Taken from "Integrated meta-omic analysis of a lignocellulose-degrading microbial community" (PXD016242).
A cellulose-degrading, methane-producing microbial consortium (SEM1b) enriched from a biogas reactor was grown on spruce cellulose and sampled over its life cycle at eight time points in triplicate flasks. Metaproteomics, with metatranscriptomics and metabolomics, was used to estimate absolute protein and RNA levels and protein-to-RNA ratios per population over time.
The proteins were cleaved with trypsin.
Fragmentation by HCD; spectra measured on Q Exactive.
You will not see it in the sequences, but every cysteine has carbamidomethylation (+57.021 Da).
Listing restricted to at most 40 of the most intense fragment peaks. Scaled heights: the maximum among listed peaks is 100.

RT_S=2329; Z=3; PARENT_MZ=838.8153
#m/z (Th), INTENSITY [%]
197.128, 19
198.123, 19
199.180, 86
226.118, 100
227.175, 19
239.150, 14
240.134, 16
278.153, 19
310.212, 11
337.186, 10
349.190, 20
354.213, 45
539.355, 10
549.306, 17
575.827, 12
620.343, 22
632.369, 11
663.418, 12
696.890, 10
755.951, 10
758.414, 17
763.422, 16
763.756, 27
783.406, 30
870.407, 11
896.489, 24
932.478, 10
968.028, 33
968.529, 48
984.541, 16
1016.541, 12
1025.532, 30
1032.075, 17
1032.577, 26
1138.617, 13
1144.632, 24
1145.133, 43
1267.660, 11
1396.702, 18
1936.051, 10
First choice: LIPQKPVLTKEEIELYASLAMK (99%)
Modifications: none; Formula: C116H196N26O33S; Calculated monoisotopic mass: 2513.4179 Da; Precursor mass error: +2.5 ppm; Protein: Iron-containing alcohol dehydrogenase (Cthe_2579, A3DIK0); Protein positions: 320-341; Order not shown by the fragments: P3-Q4, P6-K10, S18-L19, M21-K22
Interpreted peaks:
* 278.153 = y2
* 349.190 = y3
* 549.306 = y5
* 620.343 = y6
* 783.406 = y7
* 896.489 = y8
* 1025.532 = y9
* 1138.617 = y10
* 1267.660 = y11
* 1396.702 = y12
* 968.028 = y17(2+)
* 1032.075 = y18(2+)
* 1144.632 = y20(2+)
* 763.422 = y20(3+)
* 227.175 = b2
* 199.180 = a2
* 197.128 = int(PV)
* 198.123 = int(PQ-CO)
* 226.118 = int(PQ)
* 310.212 = int(PVL)
* 354.213 = int(PQK)
* 539.355 = int(PVLTK)
* 663.418 = int(PQKPVL)
* 763.756 = y20(3+) 13C
* 968.529 = y17(2+) 13C
* 1032.577 = y18(2+) 13C
* 1145.133 = y20(2+) 13C